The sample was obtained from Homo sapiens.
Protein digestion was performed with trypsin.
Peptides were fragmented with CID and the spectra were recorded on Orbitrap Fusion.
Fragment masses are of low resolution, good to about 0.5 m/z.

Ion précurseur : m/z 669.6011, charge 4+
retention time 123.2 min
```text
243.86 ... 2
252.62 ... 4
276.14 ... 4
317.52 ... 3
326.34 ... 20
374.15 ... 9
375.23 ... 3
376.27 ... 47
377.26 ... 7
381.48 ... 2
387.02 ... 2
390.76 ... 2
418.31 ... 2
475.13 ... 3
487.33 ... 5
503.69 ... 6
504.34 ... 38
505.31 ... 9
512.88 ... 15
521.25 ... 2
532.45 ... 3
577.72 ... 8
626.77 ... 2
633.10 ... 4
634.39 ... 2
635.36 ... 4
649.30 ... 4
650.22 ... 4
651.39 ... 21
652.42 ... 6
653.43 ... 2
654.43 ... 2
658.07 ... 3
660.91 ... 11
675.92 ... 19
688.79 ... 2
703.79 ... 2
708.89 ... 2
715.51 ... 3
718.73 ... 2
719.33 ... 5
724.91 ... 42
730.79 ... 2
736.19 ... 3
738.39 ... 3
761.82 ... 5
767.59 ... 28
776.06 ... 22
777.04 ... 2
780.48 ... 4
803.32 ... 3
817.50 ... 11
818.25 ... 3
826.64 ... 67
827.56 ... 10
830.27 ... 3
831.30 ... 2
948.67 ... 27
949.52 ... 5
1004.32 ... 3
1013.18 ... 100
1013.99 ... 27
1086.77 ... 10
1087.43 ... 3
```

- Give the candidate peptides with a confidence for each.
  LHEATDYPWRPALTPFEFQK[TMT6plex]
Estimated confidence: 99%
Not ruled out: -

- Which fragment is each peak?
  1013.18 (b17++), 826.64 (b14++), 376.27 (y1), 724.91 (b18+++), 504.34 (y2), 767.59 (b19+++ or b13-NH3++), 948.67 (b16++), 776.06 (b13++), 651.39 (y3), 326.34 (y3++), 675.92 (b17+++), 512.88 (y6++), 817.50 (b14-H2O++), 1086.77 (b18++), 505.31 (y2 isotope), 377.26 (y1 isotope), 652.42 (y3 isotope), 487.33 (y2-NH3), 635.36 (b10++), 649.30 (b6-H2O), 780.48 (y4), 830.27 (b7), 634.39 (y3-NH3), 831.30 (b7 isotope)

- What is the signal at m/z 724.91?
  The m/z 724.91 peak is b18+++, meaning the first 18 residues (LHEATDYPWRPALTPFEF), charge 3+.